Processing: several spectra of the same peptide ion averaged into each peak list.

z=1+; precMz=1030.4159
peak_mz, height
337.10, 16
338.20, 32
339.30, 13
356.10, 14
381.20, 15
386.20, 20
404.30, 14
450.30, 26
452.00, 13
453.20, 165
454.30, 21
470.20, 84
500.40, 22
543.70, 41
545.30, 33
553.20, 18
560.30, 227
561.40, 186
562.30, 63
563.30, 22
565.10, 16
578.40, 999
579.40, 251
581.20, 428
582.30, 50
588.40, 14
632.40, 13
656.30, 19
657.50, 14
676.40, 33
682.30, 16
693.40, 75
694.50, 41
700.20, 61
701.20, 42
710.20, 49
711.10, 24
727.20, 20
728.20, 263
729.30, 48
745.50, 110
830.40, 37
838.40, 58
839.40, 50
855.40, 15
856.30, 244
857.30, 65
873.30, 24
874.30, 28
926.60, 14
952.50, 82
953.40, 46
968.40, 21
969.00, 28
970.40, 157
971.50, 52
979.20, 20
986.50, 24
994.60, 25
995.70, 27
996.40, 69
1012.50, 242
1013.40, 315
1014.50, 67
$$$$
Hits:
1. C(pyrocam)GHDQFQR [99%]
Mods: cyclised carbamidomethylation on C1; Matched intensity: 62%; Bonds covered: 4 of 7; Protein match: Uncharacterized protein YbeL (ybeL, P0AAT9); Organism: Escherichia coli; Stretches of unproven order: C1-D4
Fragment annotation: 453.20: b4, 454.30: b4 iso1, 560.30: y4-H2O, 578.40: y4, 579.40: y4 iso1, 581.20: b5, 582.30: b5 iso1, 728.20: b6, 729.30: b6 iso1, 856.30: b7, 857.30: b7 iso1, 1012.50: p-H2O, 1013.40: p-NH3

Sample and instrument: Material from Escherichia coli was analysed. MS/MS fragmentation: CID. Expect fragment mass errors of up to 0.5 m/z.